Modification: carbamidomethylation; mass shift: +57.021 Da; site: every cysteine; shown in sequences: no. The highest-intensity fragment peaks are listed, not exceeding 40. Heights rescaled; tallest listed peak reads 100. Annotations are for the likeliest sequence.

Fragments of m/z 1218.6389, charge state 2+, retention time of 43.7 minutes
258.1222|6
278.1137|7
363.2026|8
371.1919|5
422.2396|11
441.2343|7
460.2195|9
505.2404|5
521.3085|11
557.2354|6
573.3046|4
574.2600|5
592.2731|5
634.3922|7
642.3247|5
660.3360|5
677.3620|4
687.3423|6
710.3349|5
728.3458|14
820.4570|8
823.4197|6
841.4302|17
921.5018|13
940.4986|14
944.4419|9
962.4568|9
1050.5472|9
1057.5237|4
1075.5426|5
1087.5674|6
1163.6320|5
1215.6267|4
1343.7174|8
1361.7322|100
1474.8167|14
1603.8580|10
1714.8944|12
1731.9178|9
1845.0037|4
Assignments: 422.2396 [y3 +FQK]; 521.3085 [y4 +V]; 634.3922 [y5 +I]; 820.4570 [y7 +GE]; 921.5018 [y8 +T]; 1050.5472 [y9 +E]; 1163.6320 [y10 +L]; 1361.7322 [y12 +PT]; 1474.8167 [y13 +I]; 1603.8580 [y14 +E]; 1731.9178 [y15 +Q]; 1845.0037 [y16 +I]; 278.1137 [b3 +YGG]; 505.2404 [b5 +IN]; 592.2731 [b6 +S]; 962.4568 [b9 +IQE]; 1075.5426 [b10 +I]; 1343.7174 [y12-H2O]; 1714.8944 [y15-NH3]; 574.2600 [b6-H2O]; 687.3423 [b7-H2O]; 944.4419 [b9-H2O]; 1057.5237 [b10-H2O]; 371.1919 [int IQE]; 441.2343 [int EIPT]
What it could be:
1. YGGINSIQEIPTLETGEIVFQK (99%)
PTMs: none | Share of listed intensity explained: 72% | Bond coverage: 14 of 21 | Precursor neutral mass: 2435.263 Da | Residues whose order the peaks leave open: Y1-G3, I4-N5, P11-T12, G16-E17, F20-K22

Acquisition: Sample details: organism: Physcomitrella patens. Digested with trypsin. The experiment used Q Exactive as its mass spectrometer.